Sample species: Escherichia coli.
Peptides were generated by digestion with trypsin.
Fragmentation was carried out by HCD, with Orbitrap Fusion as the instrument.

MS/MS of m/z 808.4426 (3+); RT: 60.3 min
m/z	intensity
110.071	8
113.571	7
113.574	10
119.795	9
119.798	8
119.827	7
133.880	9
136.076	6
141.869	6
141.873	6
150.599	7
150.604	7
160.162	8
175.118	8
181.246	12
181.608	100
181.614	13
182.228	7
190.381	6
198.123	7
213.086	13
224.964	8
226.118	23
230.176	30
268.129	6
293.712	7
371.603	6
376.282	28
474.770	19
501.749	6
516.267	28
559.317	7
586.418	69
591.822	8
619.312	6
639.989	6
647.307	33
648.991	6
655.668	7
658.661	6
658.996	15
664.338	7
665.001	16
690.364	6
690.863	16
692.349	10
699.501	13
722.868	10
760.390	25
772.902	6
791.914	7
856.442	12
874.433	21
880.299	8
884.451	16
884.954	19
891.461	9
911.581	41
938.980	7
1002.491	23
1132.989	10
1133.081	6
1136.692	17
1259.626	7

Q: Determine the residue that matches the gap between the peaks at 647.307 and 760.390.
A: The peaks are 113.083 apart, matching leucine or isoleucine (L/I) with residue mass 113.084.

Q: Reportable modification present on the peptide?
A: Modified: yes (a TMT 6/10/11-plex tag on the N-terminus and a TMT 6/10/11-plex tag on K18).

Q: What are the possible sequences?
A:
1. (tmt)-NGDMLNQPSTPQPDIPLK(tmt) (confident, 99%)

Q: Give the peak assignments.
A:
mz,ion
293.712,y3++
376.282,y1+
516.267,b3+
586.418,y3+
619.312,a4+
647.307,b4+
699.501,y4+
760.390,b5+
874.433,b6+
911.581,y6+
1002.491,b7+
1136.692,y8+

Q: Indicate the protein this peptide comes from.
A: Uncharacterized protein YhhA (yhhA, P0ADX7), residues 125 to 142.

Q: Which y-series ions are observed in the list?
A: y1, y3, y4, y6 and y8.

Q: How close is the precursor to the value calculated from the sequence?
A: theoretical_mz=808.4383; error=+5.3 ppm.

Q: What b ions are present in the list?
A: b3, b4, b5, b6 and b7.